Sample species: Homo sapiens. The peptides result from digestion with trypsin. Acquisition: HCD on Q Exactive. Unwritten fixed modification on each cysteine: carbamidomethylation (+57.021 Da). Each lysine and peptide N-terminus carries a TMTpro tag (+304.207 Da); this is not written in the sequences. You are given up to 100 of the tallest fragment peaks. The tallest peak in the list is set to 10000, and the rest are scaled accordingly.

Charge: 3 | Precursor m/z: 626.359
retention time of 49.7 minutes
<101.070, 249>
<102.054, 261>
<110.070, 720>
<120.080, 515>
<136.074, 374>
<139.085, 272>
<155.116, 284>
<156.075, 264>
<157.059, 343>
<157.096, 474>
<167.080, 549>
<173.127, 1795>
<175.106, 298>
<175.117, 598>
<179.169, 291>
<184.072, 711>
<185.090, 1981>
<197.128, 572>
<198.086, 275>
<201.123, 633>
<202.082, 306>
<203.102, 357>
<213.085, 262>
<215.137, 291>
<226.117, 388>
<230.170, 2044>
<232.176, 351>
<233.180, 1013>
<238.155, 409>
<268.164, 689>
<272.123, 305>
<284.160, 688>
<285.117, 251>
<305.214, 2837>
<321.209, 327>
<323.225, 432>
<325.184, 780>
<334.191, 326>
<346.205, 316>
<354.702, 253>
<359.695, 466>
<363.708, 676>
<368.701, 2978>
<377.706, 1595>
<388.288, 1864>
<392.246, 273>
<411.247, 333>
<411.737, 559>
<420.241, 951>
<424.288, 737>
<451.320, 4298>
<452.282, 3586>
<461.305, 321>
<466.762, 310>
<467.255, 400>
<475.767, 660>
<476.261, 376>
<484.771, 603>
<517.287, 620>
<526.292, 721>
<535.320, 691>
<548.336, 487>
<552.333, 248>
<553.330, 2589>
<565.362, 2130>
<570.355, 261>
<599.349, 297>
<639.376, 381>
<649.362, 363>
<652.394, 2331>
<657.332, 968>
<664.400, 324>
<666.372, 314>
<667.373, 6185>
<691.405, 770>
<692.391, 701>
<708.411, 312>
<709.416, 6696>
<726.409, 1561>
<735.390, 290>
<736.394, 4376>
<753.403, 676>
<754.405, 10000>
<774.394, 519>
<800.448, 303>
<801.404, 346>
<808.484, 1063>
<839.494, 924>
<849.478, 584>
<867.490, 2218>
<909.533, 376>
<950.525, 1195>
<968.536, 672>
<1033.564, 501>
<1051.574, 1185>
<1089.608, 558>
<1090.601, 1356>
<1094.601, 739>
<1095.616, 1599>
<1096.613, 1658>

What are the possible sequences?
FTNSLTTVGSNK
Match probability: 99%

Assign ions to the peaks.
b4+ at 754.405, y4+ at 709.416, b3+ at 667.373, b4-H2O+ at 736.394, y1+ at 451.320, b1+ at 452.282, cleaved tag at 305.214, b2+ at 553.330, y3+ at 652.394, b5+ at 867.490, y2+ at 565.362, int. TT-H2O at 185.090, int. SL-CO at 173.127, a4+ at 726.409, b6-H2O+ at 950.525, b7-H2O+ at 1051.574, y5+ at 808.484, a5+ at 839.494, y4-H2O+ at 691.405, a1+ at 424.288, int. NS-H2O at 184.072, y4-NH3+ at 692.391, b2-H2O+ at 535.320, b6+ at 968.536, int. SL at 201.123, b5-H2O+ at 849.478, int. LT-H2O at 197.128, immonium F at 120.080, y2-NH3+ at 548.336, int. VG at 157.096, a3+ at 639.376, y6+ at 909.533, b3-H2O+ at 649.362, int. TT at 203.102, y4-H2O++ at 346.205, int. NS at 202.082, int. TT-CO at 175.106, int. LT at 215.137

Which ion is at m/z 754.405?
m/z 754.405: b4+, the first 4 residues (FTNS), charge 1+.